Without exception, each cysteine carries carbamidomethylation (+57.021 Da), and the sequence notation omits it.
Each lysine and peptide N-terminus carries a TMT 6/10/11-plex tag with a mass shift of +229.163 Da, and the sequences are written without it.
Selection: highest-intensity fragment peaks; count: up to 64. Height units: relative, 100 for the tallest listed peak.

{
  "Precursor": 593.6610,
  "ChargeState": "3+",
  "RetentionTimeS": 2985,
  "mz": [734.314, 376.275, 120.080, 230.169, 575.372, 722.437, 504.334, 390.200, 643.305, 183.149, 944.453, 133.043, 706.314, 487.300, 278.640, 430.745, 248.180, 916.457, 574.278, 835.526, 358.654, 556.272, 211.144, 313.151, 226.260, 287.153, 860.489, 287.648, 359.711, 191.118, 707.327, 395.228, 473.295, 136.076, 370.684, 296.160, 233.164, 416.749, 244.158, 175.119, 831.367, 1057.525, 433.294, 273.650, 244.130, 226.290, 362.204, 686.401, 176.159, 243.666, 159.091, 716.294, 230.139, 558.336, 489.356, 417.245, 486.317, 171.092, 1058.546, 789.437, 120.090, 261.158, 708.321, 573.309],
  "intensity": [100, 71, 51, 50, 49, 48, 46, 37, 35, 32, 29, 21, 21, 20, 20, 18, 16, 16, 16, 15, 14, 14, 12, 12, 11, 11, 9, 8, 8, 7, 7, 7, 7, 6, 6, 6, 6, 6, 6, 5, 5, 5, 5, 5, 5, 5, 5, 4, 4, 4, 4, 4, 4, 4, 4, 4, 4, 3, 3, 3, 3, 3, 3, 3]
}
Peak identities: y_1 = 376.275, y_2 = 504.334, y_3 = 575.372, y_4 = 722.437, y_5 = 835.526, b_1 = 390.200, b_4 = 734.314, b_5 = 831.367, b_6 = 944.453, b_7 = 1057.525, y_2-NH3++ = 244.158, b_3-H2O = 556.272, a_1 = 362.204, a_6 = 916.457, internal PL-CO = 183.149, internal PL = 211.144, internal LF-CO = 233.164, internal LF = 261.158, imm. F = 120.080, imm. C(cam) = 133.043, whole tag = 230.169
Shortlist:
* CPSCPLLFAQK (secure, 99%)
Calculated monoisotopic mass: 1777.9625 Da | Backbone bonds with an ion: 8 of 10 | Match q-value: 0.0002 | Species: Homo sapiens | Precursor neutral mass: 1777.961 Da | Stretches of unproven order: P2-C4

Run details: The specimen is from Homo sapiens. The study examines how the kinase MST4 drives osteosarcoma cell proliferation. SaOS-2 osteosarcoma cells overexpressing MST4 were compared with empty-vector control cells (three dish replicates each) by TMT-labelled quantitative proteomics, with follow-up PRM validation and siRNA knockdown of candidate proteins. Conditions of this sample: strain: SaOS-2; material: osteosarcoma cells; tmt mix: MST4 overexpression and empty vector control, three replicates each. Proteins were proteolysed with trypsin. Instrument = Orbitrap Fusion; fragmentation = HCD.